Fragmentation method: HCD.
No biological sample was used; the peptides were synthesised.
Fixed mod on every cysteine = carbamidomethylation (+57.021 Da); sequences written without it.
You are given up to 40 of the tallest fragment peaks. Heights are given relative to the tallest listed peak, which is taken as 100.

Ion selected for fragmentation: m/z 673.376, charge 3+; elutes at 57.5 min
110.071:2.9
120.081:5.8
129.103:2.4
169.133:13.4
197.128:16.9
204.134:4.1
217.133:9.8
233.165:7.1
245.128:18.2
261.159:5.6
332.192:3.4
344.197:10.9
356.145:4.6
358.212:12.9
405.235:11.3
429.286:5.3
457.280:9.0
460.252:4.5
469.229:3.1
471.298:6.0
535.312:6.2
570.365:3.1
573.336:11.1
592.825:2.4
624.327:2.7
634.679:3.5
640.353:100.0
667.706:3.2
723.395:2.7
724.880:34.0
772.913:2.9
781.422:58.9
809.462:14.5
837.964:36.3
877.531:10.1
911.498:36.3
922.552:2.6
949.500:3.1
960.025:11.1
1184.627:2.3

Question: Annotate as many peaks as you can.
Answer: y16^3 (640.353); y13^2 (781.422); y15^2 (911.498); y14^2 (837.964); y12^2 (724.880); internal PF (245.128); b2 (197.128); y7 (809.462); a2 (169.133); internal PFI (358.212); y7^2 (405.235); y5 (573.336); y16^2 (960.025); b3 (344.197); internal PF-CO (217.133); b4 (457.280); internal FI-CO (233.165); y9^2 (535.312); internal PFIL (471.298); Imm-F (120.081); internal FI (261.159); a4 (429.286); y4 (460.252); y2 (204.134); y3 (332.192); p-NH3^3 (667.706); b5 (570.365); b8 (949.500); y13-NH3^2 (772.913); Imm-H (110.071); b12^2 (723.395); y8 (922.552); y10^2 (592.825); y1-H2O (129.103)

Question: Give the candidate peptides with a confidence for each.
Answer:
1. VPFILTYDFIHVIQQGK (confidence 99%)